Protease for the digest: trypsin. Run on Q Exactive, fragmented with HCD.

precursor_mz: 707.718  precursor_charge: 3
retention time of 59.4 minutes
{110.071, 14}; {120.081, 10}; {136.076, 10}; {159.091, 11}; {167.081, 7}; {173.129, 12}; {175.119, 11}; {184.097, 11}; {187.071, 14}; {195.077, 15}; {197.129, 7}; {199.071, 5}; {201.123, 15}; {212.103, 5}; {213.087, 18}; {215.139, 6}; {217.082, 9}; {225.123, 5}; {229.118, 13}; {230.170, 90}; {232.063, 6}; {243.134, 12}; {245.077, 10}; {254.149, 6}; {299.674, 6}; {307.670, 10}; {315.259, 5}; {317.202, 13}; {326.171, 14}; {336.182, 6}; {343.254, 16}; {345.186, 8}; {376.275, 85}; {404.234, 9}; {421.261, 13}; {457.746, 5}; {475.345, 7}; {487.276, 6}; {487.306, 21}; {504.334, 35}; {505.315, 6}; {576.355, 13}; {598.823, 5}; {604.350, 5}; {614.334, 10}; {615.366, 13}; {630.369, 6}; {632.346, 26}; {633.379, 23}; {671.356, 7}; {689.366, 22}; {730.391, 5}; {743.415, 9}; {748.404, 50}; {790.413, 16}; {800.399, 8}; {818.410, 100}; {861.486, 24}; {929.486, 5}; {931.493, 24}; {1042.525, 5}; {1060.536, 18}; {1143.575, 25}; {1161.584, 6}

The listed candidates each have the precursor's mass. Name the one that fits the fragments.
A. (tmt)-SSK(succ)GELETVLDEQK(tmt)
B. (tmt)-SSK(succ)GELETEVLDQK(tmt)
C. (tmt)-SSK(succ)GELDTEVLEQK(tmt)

(tmt)-SSK(succ)GELETVLDEQK(tmt), listed as A.

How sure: strong
Peaks accounted for:
818.410	b5
230.170	whole tag
376.275	y1
748.404	y4
504.334	y2
632.346	b3
1143.575	b8-18
931.493	b6
861.486	y5
633.379	y3
689.366	b4
487.306	y2-17
1060.536	b7
790.413	a5
201.123	internal TV
187.071	internal GE
229.118	internal LD
615.366	y3-18
317.202	b1
173.129	internal TV-28
243.134	internal EL
614.334	b3-18
245.077	internal DE
307.670	b3-18(2+)
217.082	internal DE-28
404.234	b2
345.186	b4(2+)
800.399	b5-18
671.356	b4-18
1161.584	b8
336.182	b4-18(2+)
215.139	internal EL-28
604.350	a3
730.391	y4-18
1042.525	b7-18
225.123	internal EL-18